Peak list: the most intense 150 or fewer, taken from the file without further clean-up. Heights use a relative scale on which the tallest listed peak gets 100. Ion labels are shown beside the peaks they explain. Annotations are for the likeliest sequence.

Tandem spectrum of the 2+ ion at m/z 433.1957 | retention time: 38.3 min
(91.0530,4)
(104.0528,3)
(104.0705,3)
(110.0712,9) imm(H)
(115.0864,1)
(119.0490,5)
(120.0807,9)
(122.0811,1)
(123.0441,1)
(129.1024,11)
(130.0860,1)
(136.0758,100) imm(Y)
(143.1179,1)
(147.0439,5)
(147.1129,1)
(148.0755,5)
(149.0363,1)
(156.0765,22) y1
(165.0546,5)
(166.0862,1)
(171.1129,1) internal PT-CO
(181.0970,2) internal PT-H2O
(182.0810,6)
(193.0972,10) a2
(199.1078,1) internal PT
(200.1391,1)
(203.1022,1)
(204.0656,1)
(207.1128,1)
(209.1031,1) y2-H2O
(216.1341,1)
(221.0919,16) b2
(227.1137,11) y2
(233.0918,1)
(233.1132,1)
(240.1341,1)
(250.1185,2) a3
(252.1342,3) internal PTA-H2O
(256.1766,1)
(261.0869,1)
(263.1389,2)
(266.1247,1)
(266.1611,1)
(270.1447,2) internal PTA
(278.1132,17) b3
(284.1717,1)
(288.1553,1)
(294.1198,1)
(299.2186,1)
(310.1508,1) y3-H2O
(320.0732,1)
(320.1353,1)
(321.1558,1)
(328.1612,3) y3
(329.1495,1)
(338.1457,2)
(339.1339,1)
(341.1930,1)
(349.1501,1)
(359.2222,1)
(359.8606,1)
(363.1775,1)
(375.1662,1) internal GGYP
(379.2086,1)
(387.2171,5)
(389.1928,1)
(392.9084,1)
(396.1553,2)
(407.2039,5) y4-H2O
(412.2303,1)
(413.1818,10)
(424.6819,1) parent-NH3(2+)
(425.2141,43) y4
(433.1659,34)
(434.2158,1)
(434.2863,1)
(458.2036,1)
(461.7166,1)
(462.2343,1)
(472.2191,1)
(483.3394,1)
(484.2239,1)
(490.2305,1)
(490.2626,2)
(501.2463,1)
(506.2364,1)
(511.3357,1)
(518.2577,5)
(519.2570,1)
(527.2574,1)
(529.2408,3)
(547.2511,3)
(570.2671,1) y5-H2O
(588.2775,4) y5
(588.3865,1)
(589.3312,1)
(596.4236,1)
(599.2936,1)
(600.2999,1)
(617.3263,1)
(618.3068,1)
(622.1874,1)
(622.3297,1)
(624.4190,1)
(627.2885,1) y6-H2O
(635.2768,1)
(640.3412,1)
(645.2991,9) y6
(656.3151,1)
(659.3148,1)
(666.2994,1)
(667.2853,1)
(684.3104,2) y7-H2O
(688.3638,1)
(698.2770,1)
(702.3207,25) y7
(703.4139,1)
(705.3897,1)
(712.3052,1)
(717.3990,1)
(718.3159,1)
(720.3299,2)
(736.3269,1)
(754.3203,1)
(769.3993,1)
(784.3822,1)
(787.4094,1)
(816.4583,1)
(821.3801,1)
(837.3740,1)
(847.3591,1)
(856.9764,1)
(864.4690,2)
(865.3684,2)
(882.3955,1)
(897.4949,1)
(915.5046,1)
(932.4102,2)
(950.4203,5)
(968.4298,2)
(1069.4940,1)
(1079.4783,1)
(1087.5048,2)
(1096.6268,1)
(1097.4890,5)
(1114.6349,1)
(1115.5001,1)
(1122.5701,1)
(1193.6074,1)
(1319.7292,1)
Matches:
- YGGYPTAH (confidence 99%)
Explained intensity: 57%
Backbone bonds with an ion: 7 of 7
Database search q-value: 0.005
Protein: Zinc finger RNA-binding protein (ZFR, Q96KR1)
Taxon: Homo sapiens
Precursor neutral mass: 864.377 Da
Probably co-isolated: RVMMVAKKFLDAGHK, 4+, precursor 433.49. Ions: 147.1129 (y1); 256.1766 (b2); 284.1717 (y2); 341.1930 (y3); 387.2171 (b3); 412.2303 (y4); 518.2577 (b4); 527.2574 (y5); 617.3263 (b5); 640.3412 (y6); 688.3638 (b6); 787.4094 (y7); 816.4583 (b7); 915.5046 (y8); 1114.6349 (y10); 1319.7292 (b11)

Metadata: The study's record names Homo sapiens and Human immunodeficiency virus 1. Recorded for this sample: strain: CD4.221-C*12:02; material: B lymphoblastoid cells; treatment: HIV-1 NL4-3 PolV472A infection; genotype: virus Pol V472A mutant; time: 3 days post infection; extract: HLA class I peptides (W6/32 immunoprecipitation); fraction: even fraction pool. Take into account that no protease digestion was applied to these peptides. The peptides were measured on Q Exactive HF.